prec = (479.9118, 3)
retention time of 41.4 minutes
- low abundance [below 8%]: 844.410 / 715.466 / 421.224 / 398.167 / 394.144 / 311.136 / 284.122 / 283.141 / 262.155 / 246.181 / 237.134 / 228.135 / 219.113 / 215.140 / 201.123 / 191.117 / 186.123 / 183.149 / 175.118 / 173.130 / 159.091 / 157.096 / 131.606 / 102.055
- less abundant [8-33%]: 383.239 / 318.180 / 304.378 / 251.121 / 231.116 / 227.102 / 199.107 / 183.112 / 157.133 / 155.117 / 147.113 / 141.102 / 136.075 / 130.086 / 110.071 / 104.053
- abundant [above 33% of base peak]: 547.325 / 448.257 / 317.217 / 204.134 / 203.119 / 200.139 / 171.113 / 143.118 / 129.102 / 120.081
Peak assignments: {"y1+": 147.113, "y2+": 204.134, "y3+": 317.217, "y4+": 448.257, "y5+": 547.325, "b2+": 171.113, "b3+": 318.180, "y1-H2O+": 129.102, "y1-NH3+": 130.086, "y2-H2O+": 186.123, "a2+": 143.118, "int GV": 157.096, "int AF-CO": 191.117, "int VM-CO": 203.119, "int AF": 219.113, "int VM": 231.116, "int FMD": 394.144, "imm. M": 104.053, "imm. F": 120.081}
Rank 1: VAFMDGNGVVMLGK - 99%
Modifications: none
Theoretical neutral mass: 1436.7156 Da
Neutral mass: 1436.714 Da
Residues the ladder does not order: V1-A2, M4-V9

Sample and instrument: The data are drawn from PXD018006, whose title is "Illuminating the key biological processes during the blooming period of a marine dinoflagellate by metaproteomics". The sample was obtained from Prorocentrum donghaiense. Conditions of this sample: material: cells (field phytoplankton); setting: coastal sea, dinoflagellate bloom area; extract: tryptic peptides, high-pH reversed-phase fraction. The peptides come from proteins digested with trypsin. Fragmentation was carried out by HCD, with Q Exactive HF as the instrument.